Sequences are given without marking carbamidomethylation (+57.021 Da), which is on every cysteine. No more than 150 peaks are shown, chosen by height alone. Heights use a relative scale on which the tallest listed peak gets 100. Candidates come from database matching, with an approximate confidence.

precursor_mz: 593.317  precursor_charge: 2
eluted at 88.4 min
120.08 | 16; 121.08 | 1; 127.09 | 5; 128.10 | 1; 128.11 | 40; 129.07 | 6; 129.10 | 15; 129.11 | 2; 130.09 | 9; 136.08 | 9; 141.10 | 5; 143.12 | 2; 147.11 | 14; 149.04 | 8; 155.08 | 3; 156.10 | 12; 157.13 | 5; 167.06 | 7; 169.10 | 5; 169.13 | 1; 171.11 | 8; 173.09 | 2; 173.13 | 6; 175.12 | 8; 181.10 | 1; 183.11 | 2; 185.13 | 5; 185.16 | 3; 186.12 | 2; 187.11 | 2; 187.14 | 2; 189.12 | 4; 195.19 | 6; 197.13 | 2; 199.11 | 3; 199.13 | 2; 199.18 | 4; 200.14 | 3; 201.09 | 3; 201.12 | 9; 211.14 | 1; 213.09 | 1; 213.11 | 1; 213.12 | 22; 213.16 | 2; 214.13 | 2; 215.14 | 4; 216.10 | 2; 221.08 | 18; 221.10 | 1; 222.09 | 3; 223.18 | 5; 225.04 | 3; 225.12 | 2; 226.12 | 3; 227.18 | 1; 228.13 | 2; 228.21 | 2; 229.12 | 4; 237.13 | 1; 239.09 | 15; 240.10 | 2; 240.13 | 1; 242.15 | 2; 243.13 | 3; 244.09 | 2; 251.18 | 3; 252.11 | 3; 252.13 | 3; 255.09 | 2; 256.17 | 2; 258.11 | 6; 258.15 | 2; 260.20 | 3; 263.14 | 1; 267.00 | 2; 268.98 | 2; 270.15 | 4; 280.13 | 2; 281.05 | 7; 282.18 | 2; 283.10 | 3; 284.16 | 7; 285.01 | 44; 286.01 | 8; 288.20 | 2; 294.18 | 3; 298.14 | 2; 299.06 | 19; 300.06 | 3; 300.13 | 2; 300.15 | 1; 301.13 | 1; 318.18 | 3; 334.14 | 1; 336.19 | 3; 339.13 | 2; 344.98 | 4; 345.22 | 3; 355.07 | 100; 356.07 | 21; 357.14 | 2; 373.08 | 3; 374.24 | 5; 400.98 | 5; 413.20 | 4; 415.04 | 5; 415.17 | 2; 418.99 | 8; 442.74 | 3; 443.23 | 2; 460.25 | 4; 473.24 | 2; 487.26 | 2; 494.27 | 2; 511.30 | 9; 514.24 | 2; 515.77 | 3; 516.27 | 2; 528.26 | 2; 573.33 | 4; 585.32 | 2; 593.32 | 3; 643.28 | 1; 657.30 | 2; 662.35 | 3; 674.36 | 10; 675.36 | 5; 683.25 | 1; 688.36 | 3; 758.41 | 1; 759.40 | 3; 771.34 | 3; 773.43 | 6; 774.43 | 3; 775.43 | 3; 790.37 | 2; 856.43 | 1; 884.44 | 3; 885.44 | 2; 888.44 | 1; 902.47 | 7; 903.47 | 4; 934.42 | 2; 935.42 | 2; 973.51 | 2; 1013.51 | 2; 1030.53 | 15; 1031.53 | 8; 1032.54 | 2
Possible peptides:
* [Acetyl]-IGAEVYHNLK	very likely, 85%
Mods: acetylation on the N-terminus | Calculated monoisotopic mass: 1184.6190 Da | Bonds covered: 9 of 9 | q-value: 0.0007 | Protein: Alpha-enolase (ENO1, P06733) | Position in protein: 184-193
Fragment matches: a(1) (128.11); y(1)-H2O (129.10); a(1) 13C (129.11); y(1)-NH3 (130.09); Imm-Y (136.08); y(1) (147.11); b(1) (156.10); a(2) (185.13); b(2) (213.12); b(2) 13C (214.13); int GAE-H2O (240.10); a(3) (256.17); int GAE (258.11); y(2) (260.20); b(3) (284.16); int AEV (300.15); y(3) (374.24); b(4) (413.20); int YHN (415.17); y(7)-H2O 2+ (442.74); y(7)-H2O 2+ 13C (443.23); y(8) 2+ (487.26); y(4)-NH3 (494.27); y(4) (511.30); int VYHN (514.24); y(9) 2+ (515.77); y(9) 2+ 13C (516.27); int YHNL (528.26); y(5) (674.36); y(5) 13C (675.36); y(6) (773.43); y(6) 13C (774.43); y(6) 13C2 (775.43); y(7) (902.47); y(7) 13C (903.47); y(8) (973.51); y(9) (1030.53); y(9) 13C (1031.53)

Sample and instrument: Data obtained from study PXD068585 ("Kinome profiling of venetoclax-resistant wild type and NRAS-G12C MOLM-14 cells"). The sample was taken from Homo sapiens. Conditions of this sample: strain: MOLM-14; material: cells; genotype: NRAS G12C; extract: multiplexed kinase inhibitor bead enrichment. enzyme=trypsin. Instrument used: Q Exactive HF. Fragmentation used: HCD.